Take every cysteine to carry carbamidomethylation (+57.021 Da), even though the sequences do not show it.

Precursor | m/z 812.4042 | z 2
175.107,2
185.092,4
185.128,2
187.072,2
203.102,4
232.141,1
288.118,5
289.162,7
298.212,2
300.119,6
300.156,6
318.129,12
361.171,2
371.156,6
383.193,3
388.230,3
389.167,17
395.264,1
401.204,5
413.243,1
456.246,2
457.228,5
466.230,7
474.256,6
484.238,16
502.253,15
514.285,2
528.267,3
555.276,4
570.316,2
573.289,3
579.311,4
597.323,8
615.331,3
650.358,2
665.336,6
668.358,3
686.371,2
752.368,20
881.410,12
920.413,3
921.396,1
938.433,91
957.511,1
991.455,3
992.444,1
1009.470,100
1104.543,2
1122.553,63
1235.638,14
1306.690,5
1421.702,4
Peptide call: TTDALLAGESYNVGGR
Certainty: 99%
Formula: C68H110N20O26
Precursor error: +2.4 ppm
Cleavages seen: 12 of 15
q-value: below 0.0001
Protein match: Linoleate diol synthase (SMACR_09193, A0A8S9A3N1)
Observed mass: 1622.794 Da
Assignments:
175.107	a2
185.092	b2-H2O
185.128	internal AL
187.072	internal DA
203.102	b2
232.141	y2
288.118	internal TDA
289.162	y3
298.212	internal ALL
300.119	b3-H2O
300.156	internal DAL
318.129	b3
361.171	a4
371.156	b4-H2O
388.230	y4
389.167	b4
401.204	internal TDAL
474.256	a5
484.238	b5-H2O
502.253	b5
597.323	b6-H2O
615.331	b6
665.336	y6
668.358	b7-H2O
686.371	b7
752.368	y7
881.410	y8
920.413	y9-H2O
938.433	y9
991.455	y10-H2O
992.444	y10-NH3
1009.470	y10
1235.638	y12
1421.702	y14

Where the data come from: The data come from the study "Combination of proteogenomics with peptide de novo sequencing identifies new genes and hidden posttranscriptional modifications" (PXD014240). The sample material stems from Sordaria macrospora. Recorded for this sample: strain: R19027 (wild type); genotype: wild type; genome: PRJNA391581; material: mycelium; time: 7 days; medium: BMM liquid medium; method: trypsin digestion, pH 8. Protease used: trypsin.